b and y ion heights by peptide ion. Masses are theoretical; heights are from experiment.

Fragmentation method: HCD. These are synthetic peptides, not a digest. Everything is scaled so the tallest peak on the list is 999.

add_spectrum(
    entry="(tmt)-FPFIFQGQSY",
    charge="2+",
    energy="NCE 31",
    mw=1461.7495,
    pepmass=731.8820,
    peak_list=[(182.081, 100, "y1"), (269.113, 170, "y2"), (377.239, 190, "b1"), (397.172, 10, "y3"), (454.193, 20, "y4"), (582.252, 10, "y5"), (621.360, 340, "b3"), (734.444, 999, "b4"), (881.512, 490, "b5"), (1009.571, 320, "b6"), (1066.592, 170, "b7"), (1194.651, 100, "b8")]
)

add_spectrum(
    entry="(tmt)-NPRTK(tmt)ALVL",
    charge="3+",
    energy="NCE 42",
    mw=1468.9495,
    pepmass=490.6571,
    peak_list=[(132.102, 208, "y1"), (231.170, 222, "y2"), (299.187, 222, "b3^2"), (344.213, 999, "b1"), (349.711, 28, "b4^2"), (528.340, 319, "b5^2"), (563.879, 319, "y8^2"), (620.401, 208, "b7^2"), (698.415, 97, "b4"), (772.549, 28, "y5"), (873.597, 55, "y6"), (1055.673, 42, "b5")]
)

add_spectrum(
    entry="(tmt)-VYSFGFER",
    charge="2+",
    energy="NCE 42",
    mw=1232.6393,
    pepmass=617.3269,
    peak_list=[(175.119, 999, "y1"), (304.162, 70, "y2"), (329.239, 529, "b1"), (451.230, 70, "y3"), (492.302, 310, "b2"), (508.251, 140, "y4"), (579.334, 480, "b3"), (655.320, 160, "y5"), (726.402, 190, "b4"), (742.352, 170, "y6"), (783.424, 719, "b5"), (905.415, 350, "y7"), (930.492, 90, "b6"), (1059.535, 150, "b7")]
)

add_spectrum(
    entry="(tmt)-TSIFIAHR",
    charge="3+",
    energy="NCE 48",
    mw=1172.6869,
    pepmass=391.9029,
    peak_list=[(156.593, 50, "y2^2"), (175.119, 589, "y1"), (312.178, 90, "y2"), (322.187, 40, "y5^2"), (331.218, 589, "b1"), (383.215, 250, "y3"), (418.250, 999, "b2"), (496.299, 110, "y4"), (531.334, 160, "b3"), (643.367, 20, "y5"), (678.402, 10, "b4")]
)

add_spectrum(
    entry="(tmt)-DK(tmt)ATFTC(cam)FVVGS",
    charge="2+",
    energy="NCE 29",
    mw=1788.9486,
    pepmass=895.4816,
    peak_list=[(262.140, 20, "y3"), (345.197, 30, "b1"), (561.832, 40, "b6^2"), (641.847, 310, "b7^2"), (715.381, 749, "b8^2"), (764.915, 999, "b9^2"), (814.450, 400, "b10^2"), (842.960, 110, "b11^2"), (1021.608, 20, "b5"), (1122.656, 10, "b6"), (1282.687, 10, "b7"), (1429.755, 20, "b8"), (1528.823, 20, "b9")]
)

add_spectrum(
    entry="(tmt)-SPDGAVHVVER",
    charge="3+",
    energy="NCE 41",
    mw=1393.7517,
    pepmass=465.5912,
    peak_list=[(175.119, 809, "y1"), (304.162, 180, "y2"), (317.202, 450, "b1"), (320.182, 440, "y5^2"), (403.230, 549, "y3"), (405.235, 30, "y7^2"), (433.746, 50, "y8^2"), (447.238, 60, "b7^2"), (502.298, 909, "y4"), (529.282, 490, "b3"), (586.303, 709, "b4"), (639.357, 559, "y5"), (657.341, 999, "b5"), (738.426, 110, "y6"), (756.409, 420, "b6"), (981.511, 30, "y9")]
)

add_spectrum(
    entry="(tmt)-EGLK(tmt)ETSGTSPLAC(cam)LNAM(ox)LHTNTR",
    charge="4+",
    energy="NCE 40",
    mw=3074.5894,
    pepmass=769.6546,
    peak_list=[(175.119, 200, "y1"), (276.167, 20, "y2"), (314.662, 70, "y5^2"), (359.213, 70, "b1"), (390.210, 80, "y3"), (416.234, 30, "b2"), (443.792, 120, "b4^2"), (444.721, 20, "y7^2"), (491.257, 240, "y4"), (508.313, 170, "b5^2"), (529.318, 40, "b3"), (558.837, 110, "b6^2"), (602.353, 150, "b7^2"), (628.316, 270, "y5"), (630.864, 200, "b8^2"), (681.387, 380, "b9^2"), (724.904, 999, "b10^2"), (741.400, 200, "y6"), (773.430, 90, "b11^2"), (829.972, 420, "b12^2"), (865.490, 310, "b13^2"), (888.436, 50, "y7"), (945.506, 110, "b14^2"), (959.473, 70, "y8"), (1015.619, 30, "b5"), (1073.516, 70, "y9"), (1186.600, 30, "y10"), (1361.768, 30, "b9"), (1448.800, 50, "b10")]
)

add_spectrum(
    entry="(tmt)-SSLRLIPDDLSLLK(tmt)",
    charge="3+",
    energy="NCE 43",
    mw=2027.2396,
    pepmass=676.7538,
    peak_list=[(317.202, 80, "b1"), (337.213, 669, "b4^2"), (376.276, 949, "y1"), (393.755, 180, "b5^2"), (404.234, 150, "b2"), (450.297, 170, "b6^2"), (489.360, 619, "y2"), (498.824, 40, "b7^2"), (517.318, 130, "b3"), (556.337, 649, "b8^2"), (565.337, 70, "y8^2"), (602.444, 220, "y3"), (613.851, 999, "b9^2"), (670.393, 100, "b10^2"), (673.419, 60, "b4"), (689.476, 310, "y4"), (713.909, 240, "b11^2"), (786.503, 40, "b5"), (802.560, 240, "y5"), (813.014, 10, "y12^2"), (826.993, 20, "b13^2"), (856.530, 30, "y13^2"), (899.588, 60, "b6"), (917.587, 130, "y6"), (1032.614, 30, "y7"), (1111.667, 70, "b8"), (1129.667, 130, "y8"), (1226.694, 110, "b9"), (1242.751, 10, "y9"), (1426.810, 20, "b11"), (1511.936, 30, "y11")]
)

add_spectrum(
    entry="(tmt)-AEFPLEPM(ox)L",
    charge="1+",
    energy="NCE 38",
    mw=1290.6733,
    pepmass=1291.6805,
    peak_list=[(279.137, 60, "y2"), (301.207, 230, "b1"), (376.190, 190, "y3"), (430.250, 999, "b2"), (577.318, 699, "b3"), (674.371, 260, "b4"), (787.455, 260, "b5"), (916.498, 270, "b6"), (1013.551, 20, "b7")]
)

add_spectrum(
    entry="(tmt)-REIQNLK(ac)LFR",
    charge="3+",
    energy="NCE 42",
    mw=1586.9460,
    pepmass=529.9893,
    peak_list=[(175.119, 999, "y1"), (193.639, 200, "b1^2"), (258.161, 350, "b2^2"), (303.192, 30, "y4^2"), (314.703, 90, "b3^2"), (322.187, 340, "y2"), (359.734, 20, "y5^2"), (378.732, 240, "b4^2"), (386.271, 50, "b1"), (435.271, 689, "y3"), (435.753, 579, "b5^2"), (492.295, 360, "b6^2"), (515.314, 100, "b2"), (577.348, 709, "b7^2"), (605.377, 689, "y4"), (628.398, 140, "b3"), (633.890, 120, "b8^2"), (718.461, 310, "y5"), (756.457, 80, "b4"), (832.504, 240, "y6"), (870.500, 120, "b5"), (960.562, 100, "y7"), (983.584, 130, "b6"), (1073.647, 70, "y8"), (1153.689, 50, "b7"), (1202.689, 30, "y9")]
)

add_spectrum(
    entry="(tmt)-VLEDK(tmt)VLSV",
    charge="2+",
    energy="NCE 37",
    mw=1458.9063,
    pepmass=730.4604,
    peak_list=[(205.118, 60, "y2"), (329.239, 999, "b1"), (442.323, 290, "b2"), (522.329, 529, "b5^2"), (571.365, 310, "b3"), (571.863, 839, "b6^2"), (628.405, 669, "b7^2"), (671.921, 300, "b8^2"), (686.392, 549, "b4"), (774.529, 290, "y5"), (889.556, 120, "y6"), (1018.598, 90, "y7"), (1043.650, 10, "b5"), (1131.682, 200, "y8"), (1142.719, 10, "b6")]
)